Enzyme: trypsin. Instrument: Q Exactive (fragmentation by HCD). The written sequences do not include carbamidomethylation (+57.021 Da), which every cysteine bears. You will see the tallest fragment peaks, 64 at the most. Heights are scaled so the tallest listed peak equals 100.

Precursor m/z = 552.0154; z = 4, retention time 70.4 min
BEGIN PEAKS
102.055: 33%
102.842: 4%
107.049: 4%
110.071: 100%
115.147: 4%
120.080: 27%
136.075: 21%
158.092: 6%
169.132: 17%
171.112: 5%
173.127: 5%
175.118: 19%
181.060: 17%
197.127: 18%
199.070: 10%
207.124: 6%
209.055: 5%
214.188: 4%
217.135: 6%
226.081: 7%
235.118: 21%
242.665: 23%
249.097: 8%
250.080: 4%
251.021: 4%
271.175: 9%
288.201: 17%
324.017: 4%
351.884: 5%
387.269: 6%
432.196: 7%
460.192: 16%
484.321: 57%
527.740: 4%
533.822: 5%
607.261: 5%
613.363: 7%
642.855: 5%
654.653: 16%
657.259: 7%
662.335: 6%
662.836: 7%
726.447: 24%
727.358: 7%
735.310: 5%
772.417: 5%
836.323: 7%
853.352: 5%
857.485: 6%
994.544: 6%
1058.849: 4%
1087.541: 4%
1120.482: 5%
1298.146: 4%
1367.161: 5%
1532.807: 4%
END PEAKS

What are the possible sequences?
ENPHFQEAEEHMLEPVIR (confidence 0.99)

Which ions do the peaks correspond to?
102.055 is a1, 110.071 is imm H, 120.080 is imm F, 158.092 is y1-NH3, 169.132 is PV-CO internal, 175.118 is y1, 197.127 is PV internal, 207.124 is PH-CO internal, 226.081 is b2-H2O, 235.118 is PH internal, 242.665 is y4(2+), 271.175 is y2-NH3, 288.201 is y2, 387.269 is y3, 460.192 is b4-H2O, 484.321 is y4, 607.261 is b5-H2O, 613.363 is y5, 654.653 is y16(3+), 662.335 is y11(2+), 662.836 is y11(2+) 13C, 726.447 is y6, 735.310 is b6-H2O, 857.485 is y7, 994.544 is y8